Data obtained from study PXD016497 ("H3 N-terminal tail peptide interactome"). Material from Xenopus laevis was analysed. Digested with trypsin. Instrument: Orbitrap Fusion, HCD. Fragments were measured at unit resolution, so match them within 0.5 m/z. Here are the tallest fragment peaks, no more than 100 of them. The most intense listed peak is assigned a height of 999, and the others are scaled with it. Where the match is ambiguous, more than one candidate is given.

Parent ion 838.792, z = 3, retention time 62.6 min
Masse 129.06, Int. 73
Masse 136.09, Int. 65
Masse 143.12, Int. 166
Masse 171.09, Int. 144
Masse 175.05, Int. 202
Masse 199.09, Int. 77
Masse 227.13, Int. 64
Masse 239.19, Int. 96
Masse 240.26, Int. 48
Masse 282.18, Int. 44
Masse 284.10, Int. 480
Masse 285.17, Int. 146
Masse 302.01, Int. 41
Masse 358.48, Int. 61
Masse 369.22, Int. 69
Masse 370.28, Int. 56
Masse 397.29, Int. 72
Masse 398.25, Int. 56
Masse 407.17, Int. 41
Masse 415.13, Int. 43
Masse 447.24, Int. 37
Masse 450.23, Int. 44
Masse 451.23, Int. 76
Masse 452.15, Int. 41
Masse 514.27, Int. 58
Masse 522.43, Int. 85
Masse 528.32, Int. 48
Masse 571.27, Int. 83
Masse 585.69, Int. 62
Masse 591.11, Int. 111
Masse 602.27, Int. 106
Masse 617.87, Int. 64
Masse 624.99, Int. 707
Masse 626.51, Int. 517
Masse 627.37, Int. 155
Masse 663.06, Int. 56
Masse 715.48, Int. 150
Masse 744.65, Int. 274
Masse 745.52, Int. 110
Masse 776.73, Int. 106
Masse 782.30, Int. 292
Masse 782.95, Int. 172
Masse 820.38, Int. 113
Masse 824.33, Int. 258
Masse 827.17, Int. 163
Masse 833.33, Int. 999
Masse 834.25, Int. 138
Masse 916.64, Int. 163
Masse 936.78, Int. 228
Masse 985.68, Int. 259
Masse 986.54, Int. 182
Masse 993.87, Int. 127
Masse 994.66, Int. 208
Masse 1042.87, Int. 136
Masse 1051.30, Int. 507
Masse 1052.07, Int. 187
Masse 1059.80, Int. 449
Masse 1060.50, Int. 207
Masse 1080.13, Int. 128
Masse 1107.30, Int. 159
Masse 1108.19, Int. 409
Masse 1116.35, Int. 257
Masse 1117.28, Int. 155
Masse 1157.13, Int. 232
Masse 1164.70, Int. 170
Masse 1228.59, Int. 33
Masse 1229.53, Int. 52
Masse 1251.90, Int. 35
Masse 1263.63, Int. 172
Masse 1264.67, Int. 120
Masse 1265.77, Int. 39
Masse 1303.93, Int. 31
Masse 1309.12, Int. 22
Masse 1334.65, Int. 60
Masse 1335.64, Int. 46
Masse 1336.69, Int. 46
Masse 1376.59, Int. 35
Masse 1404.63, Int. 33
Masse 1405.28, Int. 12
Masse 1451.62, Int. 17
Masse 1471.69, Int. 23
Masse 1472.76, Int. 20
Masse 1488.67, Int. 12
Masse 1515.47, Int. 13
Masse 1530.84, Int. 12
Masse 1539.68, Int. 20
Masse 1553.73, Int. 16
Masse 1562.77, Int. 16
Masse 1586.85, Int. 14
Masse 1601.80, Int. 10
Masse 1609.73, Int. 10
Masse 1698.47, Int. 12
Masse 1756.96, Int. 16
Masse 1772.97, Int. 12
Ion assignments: 624.99 = y(16)^3+ | 626.51 = y(11)^2+ | 284.10 = b(3) | 1059.80 = y(18)^2+ | 782.30 = y(20)^3+ | 744.65 = y(19)^3+ or b(7) | 1116.35 = y(19)^2+ | 936.78 = y(16)^2+ | 175.05 = y(1) | 1263.63 = b(11) | 143.12 = a(2) | 1107.30 = y(19)-H2O^2+ | 715.48 = y(6) | 171.09 = b(2) | 1042.87 = b(19)^2+ | 993.87 = y(17)^2+ | 1264.67 = b(11) isotope | 591.11 = y(10)^2+ or y(15)^3+ | 602.27 = y(5) | 522.43 = y(9)^2+ | 397.29 = b(4) | 369.22 = a(4) | 358.48 = y(6)^2+ | 1334.65 = b(12) | 514.27 = y(4)-NH3 | 663.06 = y(17)^3+ | 1229.53 = y(21)^2+ | 528.32 = b(5) | 1335.64 = b(12) isotope | 1251.90 = y(11) | 1471.69 = b(13) | 1472.76 = b(13) isotope
Possible peptides:
  GLLLMDTTFRDAHQSLLATRVR (prob. 99%)
Calculated mass: 2513.3537 Da
Cleavages seen: 13 of 21
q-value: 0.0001
Observed mass: 2513.354 Da
Stretches of unproven order: T7-D11, Q14-L16, A18-T19, R20-V21